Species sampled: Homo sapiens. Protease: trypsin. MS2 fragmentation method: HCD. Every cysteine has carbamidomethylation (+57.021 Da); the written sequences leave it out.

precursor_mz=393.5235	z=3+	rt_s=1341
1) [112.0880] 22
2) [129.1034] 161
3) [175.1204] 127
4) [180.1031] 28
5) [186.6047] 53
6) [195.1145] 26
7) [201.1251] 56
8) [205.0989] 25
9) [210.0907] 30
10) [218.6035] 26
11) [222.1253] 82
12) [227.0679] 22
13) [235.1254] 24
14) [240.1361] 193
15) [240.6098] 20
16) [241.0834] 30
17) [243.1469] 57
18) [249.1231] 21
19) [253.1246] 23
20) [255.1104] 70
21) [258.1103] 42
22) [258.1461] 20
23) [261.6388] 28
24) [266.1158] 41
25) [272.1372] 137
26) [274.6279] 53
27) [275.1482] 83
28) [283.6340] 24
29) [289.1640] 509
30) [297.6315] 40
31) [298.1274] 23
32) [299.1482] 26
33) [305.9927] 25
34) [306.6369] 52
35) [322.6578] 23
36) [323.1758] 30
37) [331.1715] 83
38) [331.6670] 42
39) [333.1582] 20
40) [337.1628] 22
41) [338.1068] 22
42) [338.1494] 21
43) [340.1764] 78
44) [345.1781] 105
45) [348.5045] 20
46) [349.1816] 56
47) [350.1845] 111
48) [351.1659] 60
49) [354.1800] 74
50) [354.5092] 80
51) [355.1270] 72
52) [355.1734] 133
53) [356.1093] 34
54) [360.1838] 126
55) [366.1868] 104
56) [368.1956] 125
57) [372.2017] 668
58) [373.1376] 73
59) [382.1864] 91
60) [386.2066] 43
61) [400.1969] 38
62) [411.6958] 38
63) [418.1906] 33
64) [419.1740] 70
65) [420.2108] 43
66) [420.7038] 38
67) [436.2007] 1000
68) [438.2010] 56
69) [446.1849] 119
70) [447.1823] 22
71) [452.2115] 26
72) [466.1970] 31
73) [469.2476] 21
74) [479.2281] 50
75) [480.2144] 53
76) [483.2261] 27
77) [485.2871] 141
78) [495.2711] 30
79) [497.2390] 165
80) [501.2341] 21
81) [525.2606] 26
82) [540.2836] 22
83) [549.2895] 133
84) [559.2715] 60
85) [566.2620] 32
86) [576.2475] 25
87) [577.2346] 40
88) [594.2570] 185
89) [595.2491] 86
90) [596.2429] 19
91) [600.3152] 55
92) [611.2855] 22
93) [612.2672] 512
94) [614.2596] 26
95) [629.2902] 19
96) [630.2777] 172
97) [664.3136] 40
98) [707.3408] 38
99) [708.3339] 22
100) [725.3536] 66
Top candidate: EKQEDIM[Oxidation]NR
Probability: 99%
Competing matches: none in contention
PTMs: oxidation on M7
Formula: C46H79N15O19S
Calculated monoisotopic mass: 1177.5397 Da
Explained intensity: 59%
Protein: Nuclear pore complex protein Nup88 (NUP88, Q99567)
Location: 631-639
Protein's organism: Homo sapiens
Observed mass: 1177.549 Da
Stretches of unproven order: none
Labelled peaks: {"436.2007": "y3", "372.2017": "y3-CH4SO", "612.2672": "b5-H2O", "289.1640": "y2", "240.1361": "b2-H2O", "630.2777": "b5", "497.2390": "b4-H2O", "485.2871": "y4-CH4SO", "272.1372": "y2-NH3", "549.2895": "y4", "175.1204": "y1", "368.1956": "b3-H2O", "275.1482": "y4++", "373.1376": "internal QED", "355.1270": "internal QED-H2O", "419.1740": "y3-NH3", "725.3536": "b6-H2O", "243.1469": "y4-CH4SO++", "600.3152": "y5-CH4SO", "186.6047": "y3-CH4SO++", "306.6369": "b5-H2O++", "386.2066": "b3", "258.1103": "internal QE", "664.3136": "y5", "418.1906": "y3-H2O", "210.0907": "y3-NH3++", "452.2115": "y7-H2O++", "218.6035": "y3++", "525.2606": "y8++", "112.0880": "imm R-NH3", "501.2341": "internal KQED", "249.1231": "b4-H2O++", "258.1461": "b2"}